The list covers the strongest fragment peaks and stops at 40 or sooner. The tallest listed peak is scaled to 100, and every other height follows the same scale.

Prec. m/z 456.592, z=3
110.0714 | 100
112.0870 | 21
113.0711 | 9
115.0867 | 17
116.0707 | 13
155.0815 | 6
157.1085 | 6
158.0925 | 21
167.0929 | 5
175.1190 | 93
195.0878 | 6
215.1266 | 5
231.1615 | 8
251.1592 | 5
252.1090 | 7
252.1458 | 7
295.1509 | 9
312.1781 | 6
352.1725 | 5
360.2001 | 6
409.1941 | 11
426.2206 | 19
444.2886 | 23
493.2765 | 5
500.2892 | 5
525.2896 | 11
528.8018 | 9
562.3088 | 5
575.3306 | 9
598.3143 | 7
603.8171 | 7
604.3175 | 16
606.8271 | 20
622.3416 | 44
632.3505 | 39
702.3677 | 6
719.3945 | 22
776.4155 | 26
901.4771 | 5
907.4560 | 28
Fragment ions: y1 +R 175.1190 | y2 +H 312.1781 | y4 +GG 426.2206 | y5 +V 525.2896 | y6 +P 622.3416 | y7 +P 719.3945 | y7 2+ 360.2001 | y8 +G 776.4155 | y9 +M 907.4560 | b1 2+ +[TMTpro]-R 231.1615 | b7 2+ 500.2892 | b8 2+ +G 528.8018 | y1-H2O 157.1085 | y1-NH3 158.0925 | y2-NH3 295.1509 | y3-NH3 352.1725 | y4-NH3 409.1941 | y7-NH3 702.3677 | b2-NH3 575.3306 | b3-NH3 632.3505 | internal GP 155.0815 | internal GH-CO 167.0929 | internal GH 195.0878 | internal GGH 252.1090 | imm. H 110.0714 | imm. R-NH3 112.0870
Possible identities:
#1 [TMTpro]-RMGPPVGGHR: 0.99
Calculated monoisotopic mass: 1366.7577 Da
Species: Homo sapiens
Order not shown by the fragments: none

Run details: The sample comes from Homo sapiens. Experimental condition: strain: LNCaP; material: nuclear lysate. Proteolytic enzyme: trypsin. These are HCD spectra acquired on Orbitrap Exploris 480.